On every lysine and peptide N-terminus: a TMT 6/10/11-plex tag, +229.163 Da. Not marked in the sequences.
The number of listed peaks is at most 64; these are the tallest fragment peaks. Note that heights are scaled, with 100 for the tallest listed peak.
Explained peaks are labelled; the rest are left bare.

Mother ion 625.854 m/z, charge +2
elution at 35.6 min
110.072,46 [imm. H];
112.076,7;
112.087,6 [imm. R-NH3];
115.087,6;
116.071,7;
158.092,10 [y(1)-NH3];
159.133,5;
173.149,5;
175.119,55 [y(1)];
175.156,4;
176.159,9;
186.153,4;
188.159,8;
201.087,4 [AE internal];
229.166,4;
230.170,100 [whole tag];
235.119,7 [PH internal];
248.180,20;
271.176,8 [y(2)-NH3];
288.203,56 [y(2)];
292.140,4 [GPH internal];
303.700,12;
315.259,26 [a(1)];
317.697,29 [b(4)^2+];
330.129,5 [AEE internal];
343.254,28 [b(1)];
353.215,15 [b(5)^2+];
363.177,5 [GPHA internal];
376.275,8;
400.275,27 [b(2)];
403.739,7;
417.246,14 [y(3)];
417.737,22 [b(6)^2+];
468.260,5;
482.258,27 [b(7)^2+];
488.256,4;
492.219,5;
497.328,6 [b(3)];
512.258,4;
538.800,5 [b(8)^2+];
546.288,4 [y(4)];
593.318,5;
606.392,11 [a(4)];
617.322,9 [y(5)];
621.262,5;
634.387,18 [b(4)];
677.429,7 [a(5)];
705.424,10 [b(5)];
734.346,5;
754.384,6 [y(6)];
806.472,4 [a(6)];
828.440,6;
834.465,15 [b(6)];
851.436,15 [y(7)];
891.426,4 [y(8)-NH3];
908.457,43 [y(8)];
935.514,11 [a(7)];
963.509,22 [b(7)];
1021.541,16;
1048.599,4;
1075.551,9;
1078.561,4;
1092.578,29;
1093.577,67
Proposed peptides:
1. LGPHAEELR (near certain, 99%)
Chemical formula: C52[13C]4H92N15[15N]O16; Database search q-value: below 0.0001; Protein match: Apolipoprotein A-IV (APOA4, F6RZ27); Protein positions: 138-146; Protein's organism: Equus caballus

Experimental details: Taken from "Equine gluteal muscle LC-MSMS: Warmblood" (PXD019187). Species: Equus caballus. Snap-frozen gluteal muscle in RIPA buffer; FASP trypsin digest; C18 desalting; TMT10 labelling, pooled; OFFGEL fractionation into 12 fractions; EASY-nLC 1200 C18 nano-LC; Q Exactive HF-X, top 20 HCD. Sample details: strain: Warmblood; material: gluteus medius muscle; mixed groups: myofibrillar myopathy and control horses in one TMT10 set; extract: RIPA buffer protein extract, tryptic peptides. Protein cleavage by trypsin.